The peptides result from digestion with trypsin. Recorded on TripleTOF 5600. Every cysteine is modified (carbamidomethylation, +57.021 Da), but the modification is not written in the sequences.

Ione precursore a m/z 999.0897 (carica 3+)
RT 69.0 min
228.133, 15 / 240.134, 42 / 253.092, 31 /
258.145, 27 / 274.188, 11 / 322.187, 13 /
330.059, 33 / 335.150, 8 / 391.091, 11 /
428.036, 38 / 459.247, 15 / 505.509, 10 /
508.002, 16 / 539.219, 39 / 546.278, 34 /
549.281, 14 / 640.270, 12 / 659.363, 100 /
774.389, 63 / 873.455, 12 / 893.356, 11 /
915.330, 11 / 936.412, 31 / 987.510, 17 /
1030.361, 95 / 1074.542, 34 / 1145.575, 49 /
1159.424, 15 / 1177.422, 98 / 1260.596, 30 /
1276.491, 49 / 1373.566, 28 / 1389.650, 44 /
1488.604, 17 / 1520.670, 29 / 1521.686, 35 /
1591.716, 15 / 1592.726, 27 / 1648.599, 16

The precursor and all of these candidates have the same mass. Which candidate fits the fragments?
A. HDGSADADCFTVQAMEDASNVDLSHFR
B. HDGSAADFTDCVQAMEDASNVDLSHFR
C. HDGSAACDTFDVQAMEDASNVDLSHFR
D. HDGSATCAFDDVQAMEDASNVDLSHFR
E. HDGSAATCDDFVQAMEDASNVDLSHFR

HDGSAATCDDFVQAMEDASNVDLSHFR, listed as E. Match counts for b and y ions: 16 for A, 17 for B, 18 for C, 16 for D and 20 for E.

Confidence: 99%
Labelled peaks: 228.133 VQ internal; 253.092 b2; 322.187 y2; 391.091 CDD internal; 459.247 y3; 539.219 b6; 546.278 y4; 640.270 b7; 659.363 y5; 774.389 y6; 873.455 y7; 915.330 b9; 987.510 y8; 1030.361 b10; 1074.542 y9; 1145.575 y10; 1159.424 b11-18; 1177.422 b11; 1260.596 y11; 1276.491 b12; 1389.650 y12; 1520.670 y13; 1591.716 y14; 1592.726 y14 isotope